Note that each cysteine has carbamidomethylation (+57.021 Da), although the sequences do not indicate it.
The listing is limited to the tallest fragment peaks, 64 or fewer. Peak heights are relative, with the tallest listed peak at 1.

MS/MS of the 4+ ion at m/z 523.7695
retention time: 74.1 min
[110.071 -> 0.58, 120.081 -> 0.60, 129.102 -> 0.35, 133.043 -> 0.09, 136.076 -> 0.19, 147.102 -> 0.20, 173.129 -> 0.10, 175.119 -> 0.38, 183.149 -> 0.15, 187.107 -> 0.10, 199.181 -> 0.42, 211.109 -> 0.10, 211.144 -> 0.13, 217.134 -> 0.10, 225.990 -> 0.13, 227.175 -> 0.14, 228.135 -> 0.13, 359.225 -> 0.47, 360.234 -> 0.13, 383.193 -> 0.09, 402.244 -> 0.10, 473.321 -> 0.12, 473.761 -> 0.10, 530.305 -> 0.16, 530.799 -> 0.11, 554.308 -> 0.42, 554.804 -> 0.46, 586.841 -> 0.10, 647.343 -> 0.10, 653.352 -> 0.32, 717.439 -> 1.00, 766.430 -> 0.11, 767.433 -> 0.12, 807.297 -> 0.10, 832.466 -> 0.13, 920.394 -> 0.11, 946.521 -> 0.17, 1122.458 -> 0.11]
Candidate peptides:
- MKECEELILNDPFLGKR, 99%
PTMs: only the fixed ones; Precursor mass error: -0.2 ppm; Precursor neutral mass: 2091.049 Da; Order taken from the database: M1-E6, P12-F13, G15-K16
Peak identities: 175.12 (y1), 360.23 (y3), 473.32 (y4), 717.44 (y6), 359.23 (y6++), 832.47 (y7), 946.52 (y8), 473.76 (y8++), 530.31 (y9++), 586.84 (y10++), 807.30 (b6), 920.39 (b7), 199.18 (internal LI-CO), 227.18 (internal LI), 228.14 (internal LN), 120.08 (immonium F), 133.04 (immonium C(cam))

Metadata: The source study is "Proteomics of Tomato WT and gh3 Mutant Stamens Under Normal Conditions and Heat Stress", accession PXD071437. The origin of the sample is Solanum lycopersicum. Sample details: strain: Micro-Tom; material: stamens from 10 mm floral buds. Proteins were subjected to digestion with trypsin. Source instrument: Q Exactive.